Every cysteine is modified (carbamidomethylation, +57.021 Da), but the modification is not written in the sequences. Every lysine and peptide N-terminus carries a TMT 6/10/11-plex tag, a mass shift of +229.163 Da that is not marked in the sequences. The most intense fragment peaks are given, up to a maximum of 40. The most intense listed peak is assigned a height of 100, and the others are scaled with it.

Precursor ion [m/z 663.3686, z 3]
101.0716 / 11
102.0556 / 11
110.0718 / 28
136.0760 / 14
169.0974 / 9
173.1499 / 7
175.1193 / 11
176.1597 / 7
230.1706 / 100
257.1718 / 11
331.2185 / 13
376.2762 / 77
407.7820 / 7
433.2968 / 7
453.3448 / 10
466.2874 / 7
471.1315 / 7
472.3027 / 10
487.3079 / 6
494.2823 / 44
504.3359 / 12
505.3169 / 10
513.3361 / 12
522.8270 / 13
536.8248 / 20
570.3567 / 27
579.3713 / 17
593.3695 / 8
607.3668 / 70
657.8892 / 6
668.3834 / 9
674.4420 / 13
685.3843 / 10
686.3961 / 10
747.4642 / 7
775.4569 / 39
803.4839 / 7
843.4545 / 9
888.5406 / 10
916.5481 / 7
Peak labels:
230.17	cleaved tag
376.28	y1
607.37	b3
494.28	b2
775.46	b5
110.07	immonium H
570.36	y3
579.37	a3
136.08	immonium Y
331.22	b1
513.34	y2
257.17	y2++
101.07	immonium Q
102.06	immonium E
888.54	b6
685.38	y4
169.10	internal-PA
843.45	y6
466.29	a2
747.46	a5
Match: TYIPALEQSADGHK
Match probability: 99%
Mass error: +3.0 ppm | Cleavages seen: 10 of 13 | Protein: RNA-binding protein 10 (Rbm10, Q99KG3) | Residues: 614-627 | Measured neutral mass: 1987.084 Da | Residues the ladder does not order: P4-A5, E7-Q8, S9-A10

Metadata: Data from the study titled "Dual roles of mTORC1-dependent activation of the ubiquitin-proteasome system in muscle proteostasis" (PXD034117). The sample is from Mus musculus. Experimental condition: material: skeletal muscle. Digestion enzyme: trypsin. Which instrument? Q Exactive HF.